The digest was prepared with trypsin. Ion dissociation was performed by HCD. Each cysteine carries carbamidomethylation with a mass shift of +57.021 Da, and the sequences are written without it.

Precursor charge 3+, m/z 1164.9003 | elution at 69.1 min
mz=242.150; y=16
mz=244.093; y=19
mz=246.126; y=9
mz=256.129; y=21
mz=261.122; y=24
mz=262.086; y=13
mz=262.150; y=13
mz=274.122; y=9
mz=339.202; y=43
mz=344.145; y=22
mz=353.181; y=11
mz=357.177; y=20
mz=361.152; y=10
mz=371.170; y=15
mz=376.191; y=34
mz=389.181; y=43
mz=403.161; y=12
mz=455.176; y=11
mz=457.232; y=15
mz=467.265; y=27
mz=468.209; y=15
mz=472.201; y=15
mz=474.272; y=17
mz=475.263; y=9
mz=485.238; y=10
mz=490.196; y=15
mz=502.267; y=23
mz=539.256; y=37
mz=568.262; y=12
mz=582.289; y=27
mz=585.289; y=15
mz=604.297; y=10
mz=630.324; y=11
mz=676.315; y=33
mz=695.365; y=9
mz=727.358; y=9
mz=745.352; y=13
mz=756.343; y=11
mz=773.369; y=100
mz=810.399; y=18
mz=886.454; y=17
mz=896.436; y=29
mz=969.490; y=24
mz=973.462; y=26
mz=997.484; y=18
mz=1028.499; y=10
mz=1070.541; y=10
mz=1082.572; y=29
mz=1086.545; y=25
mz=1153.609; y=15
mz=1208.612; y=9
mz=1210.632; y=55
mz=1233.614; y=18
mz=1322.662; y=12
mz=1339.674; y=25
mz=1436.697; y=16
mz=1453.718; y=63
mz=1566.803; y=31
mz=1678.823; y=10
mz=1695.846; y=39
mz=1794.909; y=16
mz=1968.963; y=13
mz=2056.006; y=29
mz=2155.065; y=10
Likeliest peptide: YPQLQDLDLFVSCVEINEGALMLPHYNSRA
Reliability: highly likely
PTMs: only the fixed ones
Share of listed intensity explained: 18%
Bond coverage: 9 of 29
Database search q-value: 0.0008
Measured neutral mass: 3491.679 Da
Residues whose order the peaks leave open: Y1-P2, L7-D8, V11-V14, E15-A30
Marked peaks: 261.122 [b2], 371.170 [b3-H2O], 389.181 [b3], 474.272 [a4], 485.238 [b4-NH3], 502.267 [b4], 630.324 [b5], 745.352 [b6], 973.462 [b8], 1028.499 [y18-H2O++], 1086.545 [b9], 1233.614 [b10], 1678.823 [b14]